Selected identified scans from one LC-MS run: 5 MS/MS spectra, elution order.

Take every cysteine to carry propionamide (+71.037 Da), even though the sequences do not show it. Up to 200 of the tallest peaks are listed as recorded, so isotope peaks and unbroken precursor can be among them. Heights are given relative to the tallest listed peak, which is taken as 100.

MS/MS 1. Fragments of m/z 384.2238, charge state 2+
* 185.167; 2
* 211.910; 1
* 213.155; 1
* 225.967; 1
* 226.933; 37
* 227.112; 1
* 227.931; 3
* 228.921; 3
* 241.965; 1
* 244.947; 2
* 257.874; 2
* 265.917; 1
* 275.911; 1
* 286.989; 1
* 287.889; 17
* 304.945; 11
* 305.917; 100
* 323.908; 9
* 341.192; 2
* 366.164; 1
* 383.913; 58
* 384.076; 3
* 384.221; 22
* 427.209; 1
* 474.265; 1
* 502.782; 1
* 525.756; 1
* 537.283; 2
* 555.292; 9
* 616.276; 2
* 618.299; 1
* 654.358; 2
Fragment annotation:
a2: 185.167
y3: 341.192
p++: 384.221
y5-H2O: 537.283
y5: 555.292
y6: 654.358
What it could be: {"LVVDGHK": 0.90}

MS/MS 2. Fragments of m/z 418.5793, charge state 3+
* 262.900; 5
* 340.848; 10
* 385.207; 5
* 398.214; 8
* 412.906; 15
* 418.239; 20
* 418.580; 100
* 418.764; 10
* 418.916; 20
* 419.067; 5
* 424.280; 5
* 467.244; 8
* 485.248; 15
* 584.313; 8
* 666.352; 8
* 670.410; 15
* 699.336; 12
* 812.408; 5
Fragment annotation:
y3: 398.214
p-NH3+++: 412.906
p+++: 418.580
p+++ isotope: 418.916
y4: 485.248
y5: 584.313
b6: 670.410
y6: 699.336
What it could be: {"KLLSLDVSHNK": 0.90}

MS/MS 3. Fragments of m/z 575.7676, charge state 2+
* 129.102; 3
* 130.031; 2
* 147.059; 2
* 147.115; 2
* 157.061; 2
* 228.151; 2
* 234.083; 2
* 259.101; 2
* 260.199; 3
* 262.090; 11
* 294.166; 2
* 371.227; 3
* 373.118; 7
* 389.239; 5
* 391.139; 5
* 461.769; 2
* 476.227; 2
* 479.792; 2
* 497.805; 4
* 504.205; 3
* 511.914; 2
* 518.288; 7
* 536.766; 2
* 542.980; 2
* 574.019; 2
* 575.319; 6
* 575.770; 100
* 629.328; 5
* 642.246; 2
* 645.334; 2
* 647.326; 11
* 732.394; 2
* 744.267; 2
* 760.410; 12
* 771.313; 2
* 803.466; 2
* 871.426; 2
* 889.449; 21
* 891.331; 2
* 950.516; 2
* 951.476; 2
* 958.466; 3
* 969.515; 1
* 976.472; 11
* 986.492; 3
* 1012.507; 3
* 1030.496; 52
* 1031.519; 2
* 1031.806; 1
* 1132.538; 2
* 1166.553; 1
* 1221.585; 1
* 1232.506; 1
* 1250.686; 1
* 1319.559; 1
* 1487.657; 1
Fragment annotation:
y1-H2O: 129.102
a1: 147.059
y1: 147.115
y2: 260.199
b2: 262.090
y3-H2O: 371.227
b3-H2O: 373.118
y3: 389.239
b4: 504.205
y4: 518.288
p++: 575.770
y5: 647.326
y6: 760.410
y7-H2O: 871.426
y7: 889.449
b7: 891.331
y8-H2O: 958.466
y8: 976.472
What it could be: {"CSELEEELK": 0.99}

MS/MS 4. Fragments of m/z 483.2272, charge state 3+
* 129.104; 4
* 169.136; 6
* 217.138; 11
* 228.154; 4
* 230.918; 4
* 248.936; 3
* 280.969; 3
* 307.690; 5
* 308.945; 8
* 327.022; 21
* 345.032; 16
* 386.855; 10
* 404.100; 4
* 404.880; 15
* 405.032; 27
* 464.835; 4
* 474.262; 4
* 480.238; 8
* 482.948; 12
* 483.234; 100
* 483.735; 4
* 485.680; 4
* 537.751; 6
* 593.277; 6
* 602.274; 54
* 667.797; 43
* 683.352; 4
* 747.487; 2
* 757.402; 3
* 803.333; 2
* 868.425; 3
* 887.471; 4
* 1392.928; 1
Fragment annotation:
a2: 217.138
y7++: 480.238
y8++: 537.751
y9-H2O++: 593.277
y9++: 602.274
y10++: 667.797
What it could be: {"IMEDTEDWRPR": 0.90}

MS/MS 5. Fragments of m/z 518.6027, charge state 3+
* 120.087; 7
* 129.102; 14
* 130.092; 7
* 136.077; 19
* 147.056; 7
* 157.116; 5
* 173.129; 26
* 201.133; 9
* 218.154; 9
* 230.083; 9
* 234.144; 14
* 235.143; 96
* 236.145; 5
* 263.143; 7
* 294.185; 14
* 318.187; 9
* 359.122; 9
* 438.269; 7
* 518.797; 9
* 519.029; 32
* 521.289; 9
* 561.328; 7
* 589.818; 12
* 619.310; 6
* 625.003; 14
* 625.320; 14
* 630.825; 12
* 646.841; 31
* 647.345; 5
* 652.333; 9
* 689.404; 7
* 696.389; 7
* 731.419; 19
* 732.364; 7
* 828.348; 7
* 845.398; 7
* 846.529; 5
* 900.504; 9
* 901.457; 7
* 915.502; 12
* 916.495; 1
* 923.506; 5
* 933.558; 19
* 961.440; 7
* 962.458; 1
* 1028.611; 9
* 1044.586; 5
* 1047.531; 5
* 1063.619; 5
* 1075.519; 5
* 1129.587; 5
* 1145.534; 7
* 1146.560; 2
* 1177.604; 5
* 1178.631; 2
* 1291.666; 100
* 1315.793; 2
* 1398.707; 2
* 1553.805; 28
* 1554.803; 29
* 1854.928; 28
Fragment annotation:
y1-H2O: 129.102
imm Y: 136.077
y2: 218.154
a2: 235.143
a2 isotope: 236.145
b2: 263.143
internal NDE: 359.122
y8: 933.558
y9-H2O: 1044.586
y10: 1177.604
y11: 1291.666
p: 1553.805
p isotope: 1554.803
What it could be: {"YVNDEAFIRDIAK": 0.85, "another sequence or form": 0.15}

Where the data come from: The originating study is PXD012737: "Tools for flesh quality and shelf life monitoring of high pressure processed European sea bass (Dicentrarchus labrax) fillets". Source species: Dicentrarchus labrax. Recorded for this sample: run type: pooled QC. Protein cleavage by trypsin. MS instrument: TripleTOF 5600.